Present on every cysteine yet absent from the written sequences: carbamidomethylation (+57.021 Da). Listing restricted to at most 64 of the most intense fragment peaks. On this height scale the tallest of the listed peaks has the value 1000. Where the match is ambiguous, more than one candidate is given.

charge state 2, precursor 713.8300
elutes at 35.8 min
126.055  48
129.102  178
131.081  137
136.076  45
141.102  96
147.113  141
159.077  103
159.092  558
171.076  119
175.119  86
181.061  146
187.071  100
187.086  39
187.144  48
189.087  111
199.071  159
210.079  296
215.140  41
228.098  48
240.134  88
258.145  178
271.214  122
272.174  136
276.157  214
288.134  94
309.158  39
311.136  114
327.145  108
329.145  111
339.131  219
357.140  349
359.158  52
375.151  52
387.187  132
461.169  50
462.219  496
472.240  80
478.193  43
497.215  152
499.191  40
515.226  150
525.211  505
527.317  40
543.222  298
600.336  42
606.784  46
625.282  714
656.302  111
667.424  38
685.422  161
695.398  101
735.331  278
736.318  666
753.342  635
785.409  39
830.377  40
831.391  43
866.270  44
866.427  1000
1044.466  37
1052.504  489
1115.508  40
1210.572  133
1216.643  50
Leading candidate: ESGTWIQYGEEK
How sure: secure, 99%
Modifications: none; Calculated mass: 1425.6412 Da; Mass error: +3.0 ppm; Matched intensity: 67%; Bonds covered: 8 of 11; Order not fixed by the main ion series: E1-S2, G3-T4, G9-E10
Marked peaks:
129.102	y1-H2O
131.081	internal-GT-CO
136.076	immonium Y
147.113	y1
159.077	internal-GT
159.092	immonium W
187.071	internal-GE
189.087	a2
199.071	b2-H2O
258.145	y2-H2O
276.157	y2
288.134	internal-TW
357.140	b4-H2O
375.151	b4
387.187	y3-H2O
462.219	y4
478.193	internal-QYGE
543.222	b5-H2O
625.282	y5
656.302	b6-H2O
735.331	y6-H2O
736.318	y6-NH3
753.342	y6
866.427	y7
1052.504	y8
1210.572	y10

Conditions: The sample analysed here came from Homo sapiens. The spectra were recorded with HCD fragmentation.